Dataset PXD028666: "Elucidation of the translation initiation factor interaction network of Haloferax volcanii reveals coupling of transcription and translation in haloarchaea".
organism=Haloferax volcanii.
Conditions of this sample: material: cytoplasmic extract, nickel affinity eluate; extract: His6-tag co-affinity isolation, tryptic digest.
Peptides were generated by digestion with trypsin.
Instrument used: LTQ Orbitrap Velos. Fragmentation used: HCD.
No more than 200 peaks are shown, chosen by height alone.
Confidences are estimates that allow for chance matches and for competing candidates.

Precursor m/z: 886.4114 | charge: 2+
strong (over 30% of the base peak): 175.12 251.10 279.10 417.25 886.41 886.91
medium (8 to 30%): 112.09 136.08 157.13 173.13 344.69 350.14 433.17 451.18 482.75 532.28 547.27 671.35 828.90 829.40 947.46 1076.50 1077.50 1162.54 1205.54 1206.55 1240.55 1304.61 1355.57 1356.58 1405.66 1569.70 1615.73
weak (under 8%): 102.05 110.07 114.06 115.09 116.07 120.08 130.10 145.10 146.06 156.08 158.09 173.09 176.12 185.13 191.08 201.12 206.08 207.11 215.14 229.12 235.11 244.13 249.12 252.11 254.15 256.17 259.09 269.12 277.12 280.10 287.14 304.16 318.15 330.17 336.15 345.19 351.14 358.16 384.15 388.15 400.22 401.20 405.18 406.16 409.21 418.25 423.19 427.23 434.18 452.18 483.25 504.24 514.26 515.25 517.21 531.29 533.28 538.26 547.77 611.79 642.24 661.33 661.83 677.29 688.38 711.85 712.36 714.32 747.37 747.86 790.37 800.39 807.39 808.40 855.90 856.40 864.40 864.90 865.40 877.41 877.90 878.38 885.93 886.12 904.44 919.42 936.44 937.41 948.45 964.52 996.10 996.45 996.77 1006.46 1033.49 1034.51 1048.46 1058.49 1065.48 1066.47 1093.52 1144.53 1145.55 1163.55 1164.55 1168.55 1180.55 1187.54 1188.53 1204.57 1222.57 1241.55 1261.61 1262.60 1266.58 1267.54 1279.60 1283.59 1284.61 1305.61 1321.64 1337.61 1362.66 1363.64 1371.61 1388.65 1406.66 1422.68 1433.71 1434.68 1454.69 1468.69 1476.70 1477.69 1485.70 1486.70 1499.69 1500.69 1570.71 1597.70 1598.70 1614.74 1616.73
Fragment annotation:
- y1, 175.12
- y2, 304.16
- y3, 417.25
- y5, 688.38
- y7²⁺, 482.75
- y8, 1093.52
- y8²⁺, 547.27
- y9, 1222.57
- y9²⁺, 611.79
- y10, 1321.64
- y11, 1422.68
- y11²⁺, 711.85
- y12²⁺, 747.37
- y13²⁺, 828.90
- b2, 279.10
- b3, 350.14
- b4, 451.18
- b10, 1240.55
- b11, 1355.57
- b13, 1597.70
- y1-NH3, 158.09
- y2-NH3, 287.14
- y3-NH3, 400.22
- y4-H2O, 514.26
- y4-NH3, 515.25
- y5-NH3, 671.35
- y6-NH3, 800.39
- y7-NH3, 947.46
- y8-NH3, 1076.50
- y8-H2O²⁺, 538.26
- y9-H2O, 1204.57
- y9-NH3, 1205.54
- y10-NH3, 1304.61
- y11-NH3, 1405.66
- y12-NH3, 1476.70
- b4-H2O, 433.17
- a2, 251.10
- a4, 423.19
- a13, 1569.70
- p-H2O²⁺, 877.41
- p-NH3²⁺, 877.90
- p²⁺, 886.41
- AT-CO internal, 145.10
- AT internal, 173.09
- TV-CO internal, 173.13
- TV internal, 201.12
- YA-CO internal, 207.11
- VE internal, 229.12
- YA internal, 235.11
- EF-CO internal, 249.12
- EE internal, 259.09
- EF internal, 277.12
- YAT-H2O internal, 318.15
- TVE internal, 330.17
- YAT internal, 336.15
- VEE internal, 358.16
- EEF-H2O internal, 388.15
- ATVE internal, 401.20
- EEF internal, 406.16
- immonium E, 102.05
- immonium R-NH3, 112.09
- immonium F, 120.08
- immonium Y, 136.08
- y1 isotope, 176.12
- a2 isotope, 252.11
- b2 isotope, 280.10
- b3 isotope, 351.14
- y3 isotope, 418.25
- b4-H2O isotope, 434.18
- y7²⁺ isotope, 483.25
- y8²⁺ isotope, 547.77
- y13²⁺ isotope, 829.40
- p²⁺ isotope, 886.91
- y7-NH3 isotope, 948.45
- y8-NH3 isotope, 1077.50
- y9-NH3 isotope, 1206.55
- b10 isotope, 1241.55
- y10-NH3 isotope, 1305.61
- b11 isotope, 1356.58
- y11-NH3 isotope, 1406.66
- a13 isotope, 1570.71
- b13 isotope, 1598.70
Proposed peptides: {"DYATVEEFERDLER": 0.99}
Modified residues: none | Formula: C76H114N20O29 | Precursor mass error: +1.2 ppm | Residues whose order the peaks leave open: F8-E9